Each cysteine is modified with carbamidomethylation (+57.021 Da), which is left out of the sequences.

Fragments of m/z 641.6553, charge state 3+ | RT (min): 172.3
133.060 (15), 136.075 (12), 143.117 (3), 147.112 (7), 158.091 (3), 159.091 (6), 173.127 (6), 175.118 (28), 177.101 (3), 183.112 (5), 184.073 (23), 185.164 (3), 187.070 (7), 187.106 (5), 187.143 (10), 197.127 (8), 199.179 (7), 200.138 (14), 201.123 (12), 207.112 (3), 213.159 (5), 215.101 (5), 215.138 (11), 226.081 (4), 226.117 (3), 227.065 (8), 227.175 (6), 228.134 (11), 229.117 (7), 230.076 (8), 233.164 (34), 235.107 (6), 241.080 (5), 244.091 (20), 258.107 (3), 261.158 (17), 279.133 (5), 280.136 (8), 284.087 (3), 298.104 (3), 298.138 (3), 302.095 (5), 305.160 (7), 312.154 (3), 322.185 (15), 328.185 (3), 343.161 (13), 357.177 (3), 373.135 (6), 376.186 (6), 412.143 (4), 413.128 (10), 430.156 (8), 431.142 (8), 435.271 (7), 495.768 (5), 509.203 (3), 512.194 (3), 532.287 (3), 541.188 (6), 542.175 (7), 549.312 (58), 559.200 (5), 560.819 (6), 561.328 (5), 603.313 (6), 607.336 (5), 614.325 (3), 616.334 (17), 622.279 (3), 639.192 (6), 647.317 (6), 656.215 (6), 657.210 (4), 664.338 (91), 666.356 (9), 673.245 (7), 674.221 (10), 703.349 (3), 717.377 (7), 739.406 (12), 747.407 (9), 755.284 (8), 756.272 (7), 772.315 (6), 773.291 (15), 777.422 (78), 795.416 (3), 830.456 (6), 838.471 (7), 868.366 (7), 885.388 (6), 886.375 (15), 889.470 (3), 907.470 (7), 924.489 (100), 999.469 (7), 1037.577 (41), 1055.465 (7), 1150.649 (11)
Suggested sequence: DQEGQ[Deamidated]DVLLFIDNIFR
Match confidence: confident, 98%
Lower-ranked matches: none close
Modified residues: deamidation on Q5
Monoisotopic mass: 1921.9422 Da
Precursor mass error: +1.0 ppm
Intensity explained: 74%
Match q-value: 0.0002
From protein: ATP synthase F(1) complex catalytic subunit beta, mitochondrial (Atp5f1b, P56480)
Location: 295-310
Organism: Mus musculus
Observed mass: 1921.944 Da
Matched peaks: 158.09 is y1-NH3; 175.12 is y1; 185.16 is int(VL-CO); 187.07 is int(EG); 187.11 is int(DV-CO); 199.18 is int(LL-CO); 200.14 is int(NI-CO); 201.12 is int(ID-CO); 213.16 is int(VL); 215.10 is int(DV); 226.08 is b2-H2O; 227.07 is b2-NH3; 227.18 is int(LL); 228.13 is int(NI); 229.12 is int(ID); 230.08 is int(DN); 233.16 is int(LF-CO); 244.09 is b2; 258.11 is int(QE); 261.16 is int(LF); 302.10 is int(GQ[Deamidated]D); 305.16 is y2-NH3; 322.19 is y2; 328.19 is int(DVL); 343.16 is int(IDN); 373.14 is b3; 376.19 is int(FID); 412.14 is b4-H2O; 413.13 is b4-NH3; 430.16 is b4; 431.14 is int(EGQ[Deamidated]D); 435.27 is y3; 532.29 is y4-NH3; 541.19 is b5-H2O; 542.18 is b5-NH3; 549.31 is y4; 559.20 is b5; 603.31 is y15 3+; 647.32 is y5-NH3; 656.22 is b6-H2O; 664.34 is y5; 674.22 is b6; 747.41 is y12 2+; 755.28 is b7-H2O; 756.27 is b7-NH3; 773.29 is b7; 777.42 is y6; 868.37 is b8-H2O; 886.38 is b8; 907.47 is y7-NH3; 924.49 is y7; 999.47 is b9; 1037.58 is y8; 1150.65 is y9

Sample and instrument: Source species: Mus musculus. The proteins had been digested by trypsin. Instrument: Q Exactive Plus; fragmentation: HCD.